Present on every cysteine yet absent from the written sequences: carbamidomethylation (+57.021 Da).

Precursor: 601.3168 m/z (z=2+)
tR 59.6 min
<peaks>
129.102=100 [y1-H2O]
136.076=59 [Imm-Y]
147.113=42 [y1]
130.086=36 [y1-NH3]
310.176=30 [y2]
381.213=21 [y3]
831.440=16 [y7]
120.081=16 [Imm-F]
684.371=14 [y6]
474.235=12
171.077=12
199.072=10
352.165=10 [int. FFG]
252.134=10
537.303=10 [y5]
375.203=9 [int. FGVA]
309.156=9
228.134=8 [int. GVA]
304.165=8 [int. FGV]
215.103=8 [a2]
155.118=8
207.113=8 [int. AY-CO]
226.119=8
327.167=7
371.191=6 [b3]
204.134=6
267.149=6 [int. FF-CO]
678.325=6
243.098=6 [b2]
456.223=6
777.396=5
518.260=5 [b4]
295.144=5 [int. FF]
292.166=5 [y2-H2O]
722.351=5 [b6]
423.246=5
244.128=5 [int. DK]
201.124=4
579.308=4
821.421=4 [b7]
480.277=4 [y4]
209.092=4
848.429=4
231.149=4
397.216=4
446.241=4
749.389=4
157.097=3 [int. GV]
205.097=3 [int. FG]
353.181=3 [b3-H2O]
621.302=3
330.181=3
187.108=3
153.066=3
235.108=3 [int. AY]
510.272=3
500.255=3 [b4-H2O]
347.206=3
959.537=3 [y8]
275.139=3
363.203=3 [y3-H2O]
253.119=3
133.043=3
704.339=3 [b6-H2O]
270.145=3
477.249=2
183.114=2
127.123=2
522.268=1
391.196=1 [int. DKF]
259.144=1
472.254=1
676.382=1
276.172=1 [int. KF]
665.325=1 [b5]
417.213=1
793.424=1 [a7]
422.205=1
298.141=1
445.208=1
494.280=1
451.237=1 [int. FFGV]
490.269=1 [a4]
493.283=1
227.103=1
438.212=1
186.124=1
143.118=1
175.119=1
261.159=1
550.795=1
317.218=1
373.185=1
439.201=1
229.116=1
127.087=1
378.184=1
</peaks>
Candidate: (+26.02)-TDKFFGVAYK
Match confidence: highly likely, 85%
Bond coverage: 8 of 9
From protein: Major outer sheath protein (TDE_0405, F7IWF6)
Residues: 480-489
Species: Treponema denticola
Observed mass: 1200.619 Da
Order not shown by the fragments: T1-D2

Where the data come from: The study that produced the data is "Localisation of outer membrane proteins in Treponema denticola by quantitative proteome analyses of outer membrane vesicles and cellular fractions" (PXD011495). Sample source (organism): Treponema denticola ATCC 35405. Sample details: strain: ATCC 35405. Proteolysis: trypsin. Recorded on Q Exactive.